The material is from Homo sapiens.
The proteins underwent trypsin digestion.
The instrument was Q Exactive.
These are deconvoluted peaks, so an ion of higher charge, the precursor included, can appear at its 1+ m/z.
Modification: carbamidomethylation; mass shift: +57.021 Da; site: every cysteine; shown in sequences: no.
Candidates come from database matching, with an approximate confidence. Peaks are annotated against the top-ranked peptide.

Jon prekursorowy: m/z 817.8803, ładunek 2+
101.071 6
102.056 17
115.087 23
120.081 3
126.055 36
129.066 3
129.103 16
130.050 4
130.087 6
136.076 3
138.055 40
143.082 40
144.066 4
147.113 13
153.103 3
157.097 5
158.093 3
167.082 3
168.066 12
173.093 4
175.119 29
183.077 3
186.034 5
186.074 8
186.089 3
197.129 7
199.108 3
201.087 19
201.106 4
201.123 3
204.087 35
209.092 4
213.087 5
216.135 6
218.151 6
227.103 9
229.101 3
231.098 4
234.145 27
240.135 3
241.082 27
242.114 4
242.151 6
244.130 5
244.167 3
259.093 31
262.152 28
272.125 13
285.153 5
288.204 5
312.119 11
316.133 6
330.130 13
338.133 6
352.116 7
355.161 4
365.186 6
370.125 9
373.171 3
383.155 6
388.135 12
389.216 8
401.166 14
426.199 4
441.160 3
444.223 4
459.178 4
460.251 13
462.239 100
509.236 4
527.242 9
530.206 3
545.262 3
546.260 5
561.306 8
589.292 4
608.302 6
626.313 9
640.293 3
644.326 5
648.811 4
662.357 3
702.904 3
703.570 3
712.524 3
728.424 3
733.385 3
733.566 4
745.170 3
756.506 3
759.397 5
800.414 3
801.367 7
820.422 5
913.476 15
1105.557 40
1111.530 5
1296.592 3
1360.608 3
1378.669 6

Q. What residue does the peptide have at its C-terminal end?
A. Lysine, written K.

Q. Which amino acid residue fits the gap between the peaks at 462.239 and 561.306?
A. A gap of 99.067 fits valine (V), residue mass 99.068.

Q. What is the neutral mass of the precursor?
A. Evaluating 2 × (m/z − 1.00728) gives 1633.746 Da.

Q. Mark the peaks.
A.
147.113	y(1) +K
234.145	y(2) +S
365.186	y(3) +M
462.239	y(4) +P
561.306	y(5) +V
662.357	y(6) +T
733.385	y(7) +A
820.422	y(8) +S
1105.557	y(11) +PST
143.082	b(2) +AA
272.125	b(3) +E
401.166	b(4) +E
530.206	b(5) +E
129.103	y(1)-H2O
130.087	y(1)-NH3
216.135	y(2)-H2O
444.223	y(4)-H2O
383.155	b(4)-H2O
115.087	a(2)
244.130	a(3)
373.171	a(4)
312.119	int. AEE-H2O
316.133	int. PMS
330.130	int. AEE
370.125	int. EEE-H2O
388.135	int. EEE
102.056	imm. E

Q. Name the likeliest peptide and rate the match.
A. AAEEEPSTSATVPMSK
Match confidence: firm

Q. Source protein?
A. RING-type E3 ubiquitin-protein ligase PPIL2 (PPIL2, Q13356), residues 492 to 507.

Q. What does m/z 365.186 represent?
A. The m/z 365.186 peak is y(3), meaning the last 3 residues (MSK), charge 1+.

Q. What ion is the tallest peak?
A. The peak at m/z 462.239 is the ion y(4), which here means the last 4 residues (PMSK), charge 1+.

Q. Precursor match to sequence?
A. We calculate m/z 817.8825, so the error is -2.7 ppm.